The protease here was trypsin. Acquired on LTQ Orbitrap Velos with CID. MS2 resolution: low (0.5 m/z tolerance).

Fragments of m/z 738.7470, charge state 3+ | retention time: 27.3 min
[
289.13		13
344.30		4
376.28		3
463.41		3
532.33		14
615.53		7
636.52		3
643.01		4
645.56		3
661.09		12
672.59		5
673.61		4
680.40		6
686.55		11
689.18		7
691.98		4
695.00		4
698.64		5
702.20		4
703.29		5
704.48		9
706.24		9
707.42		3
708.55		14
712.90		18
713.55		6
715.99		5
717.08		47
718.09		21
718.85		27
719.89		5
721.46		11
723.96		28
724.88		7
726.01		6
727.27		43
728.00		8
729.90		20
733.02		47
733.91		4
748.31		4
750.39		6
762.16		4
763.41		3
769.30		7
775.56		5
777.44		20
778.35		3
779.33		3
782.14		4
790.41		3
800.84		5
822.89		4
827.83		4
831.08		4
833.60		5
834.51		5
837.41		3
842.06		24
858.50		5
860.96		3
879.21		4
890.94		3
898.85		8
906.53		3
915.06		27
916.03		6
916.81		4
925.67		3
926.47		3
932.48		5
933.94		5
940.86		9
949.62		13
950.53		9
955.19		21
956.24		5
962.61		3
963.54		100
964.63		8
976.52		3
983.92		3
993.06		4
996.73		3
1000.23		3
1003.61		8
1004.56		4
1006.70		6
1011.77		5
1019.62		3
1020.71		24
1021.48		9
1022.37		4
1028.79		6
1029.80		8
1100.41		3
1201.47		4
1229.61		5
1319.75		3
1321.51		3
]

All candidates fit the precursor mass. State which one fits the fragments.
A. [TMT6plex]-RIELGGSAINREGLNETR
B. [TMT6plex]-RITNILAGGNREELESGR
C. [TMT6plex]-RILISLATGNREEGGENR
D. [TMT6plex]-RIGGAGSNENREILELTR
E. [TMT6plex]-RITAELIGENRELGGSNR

Selected: C, [TMT6plex]-RILISLATGNREEGGENR. Matched ions (b and y): 10 for A, 8 for B, 18 for C, 5 for D and 8 for E.

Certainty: 0.99
Identified fragments:
y2 289.13
y5 532.33
y6 661.09
y7 790.41
y16++ 858.50
y17++ 915.06
b6 925.67
b7 996.73
b11++ 712.90
b12++ 777.44
b13++ 842.06
b15++ 898.85
b16++ 963.54
b17++ 1020.71
b4-NH3 708.55
parent-H2O+++ 733.02